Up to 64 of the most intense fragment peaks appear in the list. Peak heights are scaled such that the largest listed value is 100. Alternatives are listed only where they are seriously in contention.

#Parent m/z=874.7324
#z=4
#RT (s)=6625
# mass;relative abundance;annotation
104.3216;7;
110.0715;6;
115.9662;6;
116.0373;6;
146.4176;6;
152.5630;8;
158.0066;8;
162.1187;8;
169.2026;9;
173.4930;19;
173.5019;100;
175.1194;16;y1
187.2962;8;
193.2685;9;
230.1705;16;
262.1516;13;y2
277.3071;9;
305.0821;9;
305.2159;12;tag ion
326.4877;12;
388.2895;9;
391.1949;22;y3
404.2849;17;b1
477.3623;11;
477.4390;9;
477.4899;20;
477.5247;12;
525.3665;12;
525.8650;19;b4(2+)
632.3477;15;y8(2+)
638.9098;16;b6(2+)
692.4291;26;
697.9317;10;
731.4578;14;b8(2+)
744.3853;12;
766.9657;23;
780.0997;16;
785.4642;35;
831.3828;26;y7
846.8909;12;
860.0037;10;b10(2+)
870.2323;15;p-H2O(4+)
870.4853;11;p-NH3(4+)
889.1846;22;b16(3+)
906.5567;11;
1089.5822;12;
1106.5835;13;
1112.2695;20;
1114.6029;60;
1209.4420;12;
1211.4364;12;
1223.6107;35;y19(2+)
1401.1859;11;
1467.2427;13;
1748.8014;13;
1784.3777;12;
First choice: (+304.21)-VITK(+304.21)PEGQEQSQVAEK(+304.21)PVEDESR
Certainty: 90%
Monoisotopic mass: 3494.9038 Da; Precursor mass error: -1.0 ppm; Backbone bonds with an ion: 10 of 22; Organism: Bos taurus; Termini: one end was not made by the enzyme

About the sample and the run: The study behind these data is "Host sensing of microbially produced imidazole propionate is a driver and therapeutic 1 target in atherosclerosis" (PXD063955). Species: Mus musculus. Peptides were generated by digestion with trypsin. Recorded with HCD fragmentation (instrument: Orbitrap Fusion).